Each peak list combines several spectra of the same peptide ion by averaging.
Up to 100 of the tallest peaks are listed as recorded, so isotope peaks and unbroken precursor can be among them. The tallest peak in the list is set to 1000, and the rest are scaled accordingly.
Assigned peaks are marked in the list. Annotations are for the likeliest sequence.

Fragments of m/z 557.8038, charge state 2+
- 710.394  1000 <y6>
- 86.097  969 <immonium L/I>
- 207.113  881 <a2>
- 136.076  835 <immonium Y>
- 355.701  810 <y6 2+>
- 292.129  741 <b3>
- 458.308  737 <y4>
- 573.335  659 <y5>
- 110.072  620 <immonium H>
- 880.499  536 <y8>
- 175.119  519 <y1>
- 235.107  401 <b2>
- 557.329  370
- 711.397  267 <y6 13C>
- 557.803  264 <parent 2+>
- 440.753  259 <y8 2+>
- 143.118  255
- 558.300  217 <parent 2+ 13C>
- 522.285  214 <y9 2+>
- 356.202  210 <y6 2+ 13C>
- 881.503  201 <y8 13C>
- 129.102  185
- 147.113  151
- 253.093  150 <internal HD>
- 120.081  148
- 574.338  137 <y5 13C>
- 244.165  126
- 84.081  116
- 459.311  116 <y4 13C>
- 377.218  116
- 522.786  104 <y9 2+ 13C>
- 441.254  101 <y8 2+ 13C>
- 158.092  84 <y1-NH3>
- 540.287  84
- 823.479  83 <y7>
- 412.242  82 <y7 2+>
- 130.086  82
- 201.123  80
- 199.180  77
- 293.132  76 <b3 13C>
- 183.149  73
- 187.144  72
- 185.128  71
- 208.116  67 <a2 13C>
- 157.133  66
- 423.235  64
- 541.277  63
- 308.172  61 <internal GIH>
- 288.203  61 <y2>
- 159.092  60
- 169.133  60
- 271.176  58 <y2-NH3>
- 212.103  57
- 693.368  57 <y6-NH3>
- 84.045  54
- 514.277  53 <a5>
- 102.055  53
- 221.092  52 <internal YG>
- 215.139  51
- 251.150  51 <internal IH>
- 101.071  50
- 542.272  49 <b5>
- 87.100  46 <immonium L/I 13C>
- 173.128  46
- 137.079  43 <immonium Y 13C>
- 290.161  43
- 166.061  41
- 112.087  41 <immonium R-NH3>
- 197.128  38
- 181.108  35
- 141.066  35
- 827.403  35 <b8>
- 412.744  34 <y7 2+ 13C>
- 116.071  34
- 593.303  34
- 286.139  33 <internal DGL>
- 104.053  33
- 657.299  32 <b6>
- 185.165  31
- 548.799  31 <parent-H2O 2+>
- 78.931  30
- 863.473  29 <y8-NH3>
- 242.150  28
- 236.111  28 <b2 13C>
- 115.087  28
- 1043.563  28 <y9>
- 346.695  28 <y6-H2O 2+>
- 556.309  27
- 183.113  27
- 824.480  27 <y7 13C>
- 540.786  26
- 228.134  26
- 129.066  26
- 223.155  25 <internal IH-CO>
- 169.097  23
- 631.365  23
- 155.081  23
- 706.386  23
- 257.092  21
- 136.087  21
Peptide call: AYGIHDGLLR (confidence 99%)
Formula: C50H79N15O14
Share of listed intensity explained: 79%
Backbone bonds with an ion: 8 of 9
Protein's organism: Escherichia coli
Order not shown by the fragments: G7-L8

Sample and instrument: The sample analysed here came from Escherichia coli. Method used for fragmentation: HCD.